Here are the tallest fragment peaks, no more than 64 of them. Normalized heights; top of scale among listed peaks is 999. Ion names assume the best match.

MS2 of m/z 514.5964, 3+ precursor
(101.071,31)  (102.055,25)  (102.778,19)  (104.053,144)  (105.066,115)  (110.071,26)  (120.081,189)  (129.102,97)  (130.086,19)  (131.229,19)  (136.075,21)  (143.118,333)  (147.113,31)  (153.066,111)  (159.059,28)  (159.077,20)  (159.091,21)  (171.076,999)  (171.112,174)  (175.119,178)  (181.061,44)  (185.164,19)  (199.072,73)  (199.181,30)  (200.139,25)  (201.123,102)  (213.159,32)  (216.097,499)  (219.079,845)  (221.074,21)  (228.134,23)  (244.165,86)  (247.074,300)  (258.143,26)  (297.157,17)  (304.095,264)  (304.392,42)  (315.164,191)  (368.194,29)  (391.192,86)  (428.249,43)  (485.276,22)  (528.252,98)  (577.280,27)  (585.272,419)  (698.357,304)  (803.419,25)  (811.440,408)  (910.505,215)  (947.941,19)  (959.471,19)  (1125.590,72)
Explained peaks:
- y1, 175.119
- y3, 391.192
- y4, 528.252
- y5, 585.272
- y6, 698.357
- y7, 811.440
- y8, 910.505
- y10, 1125.590
- b2, 247.074
- b3, 304.095
- a2, 219.079
- int(GI-CO), 143.118
- int(GI), 171.112
- int(VL-CO), 185.164
- int(QV-CO), 200.139
- int(IS), 201.123
- int(VL), 213.159
- int(SQ), 216.097
- int(QV), 228.134
- int(GIS), 258.143
- int(SQV-H2O), 297.157
- int(SQV), 315.164
- int(ISQV), 428.249
- immonium Q, 101.071
- immonium E, 102.055
- immonium M, 104.053
- immonium H, 110.071
Potential peptides:
- DMGISQVLIGHSER	very high
PTMs: none; Molecular formula: C64H108N20O22S; Intensity explained: 70%; Measured neutral mass: 1540.767 Da

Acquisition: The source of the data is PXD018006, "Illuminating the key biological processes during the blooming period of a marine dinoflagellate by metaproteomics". Organism: Prorocentrum donghaiense. Sample conditions: material: cells (field phytoplankton); setting: coastal sea, dinoflagellate bloom area; extract: tryptic peptides, high-pH reversed-phase fraction. The proteins had been digested by trypsin. Instrument: Q Exactive HF, HCD.